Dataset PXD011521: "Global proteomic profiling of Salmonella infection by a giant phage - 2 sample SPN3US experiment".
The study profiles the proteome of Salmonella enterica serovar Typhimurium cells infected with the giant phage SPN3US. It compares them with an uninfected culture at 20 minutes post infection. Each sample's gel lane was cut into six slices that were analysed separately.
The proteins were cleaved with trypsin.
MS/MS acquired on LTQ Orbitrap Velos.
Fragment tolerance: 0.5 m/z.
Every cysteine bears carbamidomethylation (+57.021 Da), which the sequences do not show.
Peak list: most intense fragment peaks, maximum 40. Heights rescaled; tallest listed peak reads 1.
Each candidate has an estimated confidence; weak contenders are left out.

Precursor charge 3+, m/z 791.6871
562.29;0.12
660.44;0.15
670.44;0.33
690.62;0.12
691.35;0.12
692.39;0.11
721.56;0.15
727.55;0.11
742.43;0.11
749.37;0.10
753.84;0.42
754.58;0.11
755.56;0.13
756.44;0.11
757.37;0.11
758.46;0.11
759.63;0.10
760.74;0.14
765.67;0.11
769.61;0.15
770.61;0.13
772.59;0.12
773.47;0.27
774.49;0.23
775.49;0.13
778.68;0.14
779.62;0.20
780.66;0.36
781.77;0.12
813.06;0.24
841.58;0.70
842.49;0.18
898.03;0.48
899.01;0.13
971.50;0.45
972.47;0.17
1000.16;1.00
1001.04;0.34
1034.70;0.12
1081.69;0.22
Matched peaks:
1000.16 → y(17)++
841.58 → y(14)++
898.03 → y(15)++
971.50 → y(7) or y(16)++
753.84 → y(19)+++
670.44 → y(10)++
813.06 → y(13)++
1081.69 → y(18)++
562.29 → b(5)-NH3
749.37 → b(7)
Proposed peptides:
  NPYGFIGGIDAHCFEEDYLR (prob. 0.90)
Mods: only the fixed ones
Formula: C107H149N27O33S
Theoretical neutral mass: 2372.0532 Da
Precursor mass error: -5.8 ppm
Intensity explained: 47%
Cleavages seen: 7 of 19
Neutral mass: 2372.039 Da
Order not shown by the fragments: G4-F5, G8-D10, A11-R20